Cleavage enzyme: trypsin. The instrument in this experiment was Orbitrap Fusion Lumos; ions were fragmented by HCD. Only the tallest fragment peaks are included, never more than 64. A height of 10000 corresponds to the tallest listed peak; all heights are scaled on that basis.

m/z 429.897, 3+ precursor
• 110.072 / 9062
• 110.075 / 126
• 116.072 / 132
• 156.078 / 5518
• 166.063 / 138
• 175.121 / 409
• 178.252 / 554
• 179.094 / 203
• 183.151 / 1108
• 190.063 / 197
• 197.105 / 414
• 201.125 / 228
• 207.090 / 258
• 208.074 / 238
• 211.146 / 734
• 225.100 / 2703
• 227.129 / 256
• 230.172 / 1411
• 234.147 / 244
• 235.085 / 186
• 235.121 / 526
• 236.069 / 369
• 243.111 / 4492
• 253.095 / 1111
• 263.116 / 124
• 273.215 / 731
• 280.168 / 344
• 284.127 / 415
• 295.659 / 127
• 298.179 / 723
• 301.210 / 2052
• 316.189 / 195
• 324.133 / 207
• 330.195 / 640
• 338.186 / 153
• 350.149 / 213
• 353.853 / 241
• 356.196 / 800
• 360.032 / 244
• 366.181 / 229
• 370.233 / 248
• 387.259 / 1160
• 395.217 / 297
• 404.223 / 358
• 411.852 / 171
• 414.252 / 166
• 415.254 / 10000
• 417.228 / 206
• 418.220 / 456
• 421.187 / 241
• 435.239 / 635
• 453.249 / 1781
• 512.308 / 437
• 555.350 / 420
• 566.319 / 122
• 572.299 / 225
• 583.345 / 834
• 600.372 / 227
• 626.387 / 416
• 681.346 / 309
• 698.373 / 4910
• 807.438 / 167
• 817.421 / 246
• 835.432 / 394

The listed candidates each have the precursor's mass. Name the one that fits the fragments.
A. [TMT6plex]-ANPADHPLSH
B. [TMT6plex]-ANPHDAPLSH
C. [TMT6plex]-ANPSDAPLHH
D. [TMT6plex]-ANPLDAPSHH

[TMT6plex]-ANPADHPLSH, option A. Looking at matched b and y ions, we get 13 for A, 10 for B, 4 for C and 4 for D.

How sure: 99%
Fragment ions: {"imm H": 110.072, "y1": 156.078, "internal PL-CO": 183.151, "internal LS": 201.125, "internal PL": 211.146, "y2-H2O": 225.100, "y4(2+)": 227.129, "intact tag": 230.172, "internal HP": 235.121, "y2": 243.111, "internal DH": 253.095, "a1": 273.215, "internal PLS-H2O": 280.168, "internal PAD": 284.127, "y5(2+)": 295.659, "internal PLS": 298.179, "b1": 301.210, "internal ADH": 324.133, "y3-H2O": 338.186, "internal DHP": 350.149, "y3": 356.196, "a2": 387.259, "b2": 415.254, "b6(2+)": 418.220, "internal PADH": 421.187, "y4-H2O": 435.239, "y4": 453.249, "b3": 512.308, "a4": 555.350, "b4-NH3": 566.319, "y5-H2O": 572.299, "b4": 583.345, "b5-NH3": 681.346, "b5": 698.373, "a6": 807.438, "b6-H2O": 817.421, "b6": 835.432}